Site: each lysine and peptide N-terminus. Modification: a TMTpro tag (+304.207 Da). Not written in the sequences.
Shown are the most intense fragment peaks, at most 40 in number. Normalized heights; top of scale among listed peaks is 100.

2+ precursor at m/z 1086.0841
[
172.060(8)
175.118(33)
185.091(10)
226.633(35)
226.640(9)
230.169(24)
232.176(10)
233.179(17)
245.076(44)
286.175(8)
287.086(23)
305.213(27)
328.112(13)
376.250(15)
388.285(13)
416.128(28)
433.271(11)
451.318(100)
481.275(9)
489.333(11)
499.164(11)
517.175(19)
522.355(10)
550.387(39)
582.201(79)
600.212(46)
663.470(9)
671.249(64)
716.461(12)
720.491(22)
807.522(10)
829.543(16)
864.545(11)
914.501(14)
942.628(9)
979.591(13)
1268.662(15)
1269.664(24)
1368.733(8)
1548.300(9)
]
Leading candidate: ALSSMGANYSSYLAK (confidence 90%)
Elemental formula: C84[13C]14H157N19[15N]4O29S; Monoisotopic mass: 2170.1589 Da; Precursor error: -2.4 ppm; Explained intensity: 18%; Bonds covered: 4 of 14; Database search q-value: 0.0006; Residues the ladder does not order: S3-L13
Ions assigned:
- 451.32: y1
- 305.21: cleaved tag
- 376.25: b1
- 489.33: b2
- 522.36: y2

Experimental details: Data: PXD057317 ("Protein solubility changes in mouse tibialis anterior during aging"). Species: Mus musculus. Tissue fractions run on short SDS gels, in-gel trypsin digestion, 18-plex TMT labelling, pooled, basic pH reverse-phase HPLC fractionation, nano C18 LC-MS/MS (90 min) on Orbitrap Exploris 480, data-dependent HCD. Protease for the digest: trypsin. MS2 spectra: HCD, acquired on Orbitrap Exploris 480.